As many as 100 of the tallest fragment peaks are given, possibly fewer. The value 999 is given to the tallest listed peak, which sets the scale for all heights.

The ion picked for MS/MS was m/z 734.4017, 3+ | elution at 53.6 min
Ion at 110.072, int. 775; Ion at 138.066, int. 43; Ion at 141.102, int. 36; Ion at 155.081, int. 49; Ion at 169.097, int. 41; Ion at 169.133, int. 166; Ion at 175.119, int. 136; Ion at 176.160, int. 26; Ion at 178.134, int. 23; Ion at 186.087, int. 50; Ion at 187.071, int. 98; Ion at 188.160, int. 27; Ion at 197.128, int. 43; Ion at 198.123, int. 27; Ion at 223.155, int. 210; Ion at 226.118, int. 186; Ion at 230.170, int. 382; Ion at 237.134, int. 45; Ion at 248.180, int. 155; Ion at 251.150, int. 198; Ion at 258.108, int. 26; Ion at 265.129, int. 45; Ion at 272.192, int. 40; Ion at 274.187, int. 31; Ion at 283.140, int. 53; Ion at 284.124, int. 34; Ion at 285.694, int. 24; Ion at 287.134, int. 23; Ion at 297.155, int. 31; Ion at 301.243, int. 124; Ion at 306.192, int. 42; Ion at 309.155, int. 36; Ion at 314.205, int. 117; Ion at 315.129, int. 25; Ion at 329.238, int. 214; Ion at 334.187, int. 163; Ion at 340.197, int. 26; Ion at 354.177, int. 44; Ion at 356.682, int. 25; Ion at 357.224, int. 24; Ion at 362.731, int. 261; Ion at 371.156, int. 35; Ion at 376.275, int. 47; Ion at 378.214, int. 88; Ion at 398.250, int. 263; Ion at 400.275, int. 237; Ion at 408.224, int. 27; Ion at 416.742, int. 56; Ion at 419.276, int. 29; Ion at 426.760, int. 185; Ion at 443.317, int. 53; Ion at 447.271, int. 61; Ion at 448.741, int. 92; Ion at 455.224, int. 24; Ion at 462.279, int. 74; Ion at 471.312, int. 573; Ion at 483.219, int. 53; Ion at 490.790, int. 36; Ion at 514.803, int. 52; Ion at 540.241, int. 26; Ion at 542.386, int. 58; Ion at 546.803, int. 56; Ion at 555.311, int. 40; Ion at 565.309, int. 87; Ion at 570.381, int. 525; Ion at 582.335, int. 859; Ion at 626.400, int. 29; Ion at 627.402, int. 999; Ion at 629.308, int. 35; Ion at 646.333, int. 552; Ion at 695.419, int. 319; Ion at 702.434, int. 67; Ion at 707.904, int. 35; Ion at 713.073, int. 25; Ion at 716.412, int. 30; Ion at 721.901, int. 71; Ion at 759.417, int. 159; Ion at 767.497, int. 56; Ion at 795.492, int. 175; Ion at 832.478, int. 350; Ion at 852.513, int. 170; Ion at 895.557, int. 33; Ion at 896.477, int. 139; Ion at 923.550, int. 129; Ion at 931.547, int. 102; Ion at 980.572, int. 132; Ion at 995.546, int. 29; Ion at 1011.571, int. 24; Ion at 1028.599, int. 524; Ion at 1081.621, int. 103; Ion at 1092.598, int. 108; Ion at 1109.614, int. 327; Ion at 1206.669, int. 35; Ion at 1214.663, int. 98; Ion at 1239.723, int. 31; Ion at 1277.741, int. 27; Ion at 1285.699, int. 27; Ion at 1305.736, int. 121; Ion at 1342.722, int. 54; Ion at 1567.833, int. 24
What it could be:
1) (tmt)-VAAVGPAGAGEPVHLPQM(ox)VR (0.99)
PTMs: a TMT 6/10/11-plex tag on the N-terminus and oxidation on M18 | Molecular formula: C94[13C]4H162N27[15N]O27S | Matched intensity: 84% | Cleavages seen: 16 of 19 | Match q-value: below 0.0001 | Measured neutral mass: 2200.183 Da
Matched peaks: b5 at 627.402, y5-CH4SO at 582.335, H immonium at 110.072, b3 at 471.312, y5 at 646.333, b4 at 570.381, y9-CH4SO at 1028.599, tag ion at 230.170, y7-CH4SO at 832.478, b11 at 1109.614, y6-CH4SO at 695.419, b2 at 400.275, b1 at 329.238, internal HL-CO at 223.155, internal HL at 251.150, internal PQ at 226.118, b7 at 795.492, b8 at 852.513, internal PV-CO at 169.133, internal PVH at 334.187, y6 at 759.417, y7 at 896.477, y1 at 175.119, b10 at 980.572, b9 at 923.550, a1 at 301.243, b13 at 1305.736, y9 at 1092.598, a11 at 1081.621, y8-CH4SO at 931.547, internal GE at 187.071, y11-CH4SO at 1214.663, y7^2+ at 448.741, b14^2+ at 721.901, internal PVHL at 447.271, a4 at 542.386, a7 at 767.497, y7-CH4SO^2+ at 416.742, y9^2+ at 546.803, y13-CH4SO at 1342.722, internal GPAG at 283.140, a3 at 443.317, internal PAGAGE at 483.219, y9-CH4SO^2+ at 514.803, internal GAG at 186.087, internal GP at 155.081, internal VH at 237.134, internal PAGAG at 354.177, internal PV at 197.128, internal PA at 169.097, internal PA-CO at 141.102, b12 at 1206.669, y5-NH3 at 629.308, internal GEP at 284.124, a9 at 895.557, y2 at 274.187, internal PAGA at 297.155, y8 at 995.546, y12-CH4SO at 1285.699, internal PQ-CO at 198.123, a13 at 1277.741, internal AGE at 258.108, prec-CH4SO^3+ at 713.073, internal GAGE at 315.129, y3-CH4SO at 357.224, y16-CH4SO at 1567.833

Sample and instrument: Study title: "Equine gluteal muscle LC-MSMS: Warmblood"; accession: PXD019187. The sample is from Equus caballus. Experimental condition: strain: Warmblood; material: gluteus medius muscle; mixed groups: myofibrillar myopathy and control horses in one TMT10 set; extract: RIPA buffer protein extract, tryptic peptides. The proteins had been digested by trypsin. The instrument was Q Exactive HF.